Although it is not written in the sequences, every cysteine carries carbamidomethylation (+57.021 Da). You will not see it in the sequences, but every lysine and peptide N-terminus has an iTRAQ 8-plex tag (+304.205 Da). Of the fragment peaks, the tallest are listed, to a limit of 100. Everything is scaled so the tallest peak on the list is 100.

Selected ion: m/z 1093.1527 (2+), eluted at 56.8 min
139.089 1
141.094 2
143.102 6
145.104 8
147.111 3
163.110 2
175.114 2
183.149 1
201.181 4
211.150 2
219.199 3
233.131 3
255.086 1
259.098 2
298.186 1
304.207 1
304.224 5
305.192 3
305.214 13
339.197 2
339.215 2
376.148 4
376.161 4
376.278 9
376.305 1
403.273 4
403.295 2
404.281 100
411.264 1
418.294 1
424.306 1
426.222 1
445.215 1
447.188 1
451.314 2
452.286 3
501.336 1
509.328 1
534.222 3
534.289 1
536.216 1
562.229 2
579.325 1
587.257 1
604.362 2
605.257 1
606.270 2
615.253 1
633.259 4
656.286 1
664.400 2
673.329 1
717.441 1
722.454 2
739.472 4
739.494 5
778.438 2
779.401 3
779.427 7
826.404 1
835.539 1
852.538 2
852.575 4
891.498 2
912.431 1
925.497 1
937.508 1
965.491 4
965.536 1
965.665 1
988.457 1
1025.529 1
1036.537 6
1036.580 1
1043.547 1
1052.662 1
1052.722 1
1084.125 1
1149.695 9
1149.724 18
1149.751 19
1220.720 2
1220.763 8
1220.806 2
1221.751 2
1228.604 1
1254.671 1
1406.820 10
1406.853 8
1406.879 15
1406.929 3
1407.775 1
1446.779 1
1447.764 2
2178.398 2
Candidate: VPYDWAPSILPIQILR
Assignment confidence: 99%
Could also be: none close
Mods: only the fixed ones
Precursor mass error: +13.5 ppm
Bonds covered: 10 of 15
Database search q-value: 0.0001
What each peak is:
* 305.214 = intact tag
* 376.148 = internal PYD
* 404.281 = b1
* 452.286 = internal LPIQ
* 501.336 = b2
* 536.216 = internal YDWA
* 562.229 = internal PYDW
* 664.400 = b3
* 722.454 = y6-NH3
* 739.472 = y6
* 779.427 = b4
* 835.539 = y7-NH3
* 852.575 = y7
* 891.498 = y15(2+)
* 937.508 = a5
* 965.491 = b5
* 965.665 = y8
* 1036.537 = b6
* 1052.662 = y9
* 1084.125 = parent-H2O(2+)
* 1149.724 = y10
* 1220.763 = y11
* 1406.853 = y12
* 1446.779 = b10

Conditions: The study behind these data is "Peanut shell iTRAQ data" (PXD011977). The biological material was derived from Arachis hypogaea. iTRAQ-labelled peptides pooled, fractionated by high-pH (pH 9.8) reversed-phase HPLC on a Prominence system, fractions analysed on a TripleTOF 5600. Protein cleavage by trypsin. Instrument: TripleTOF 5600.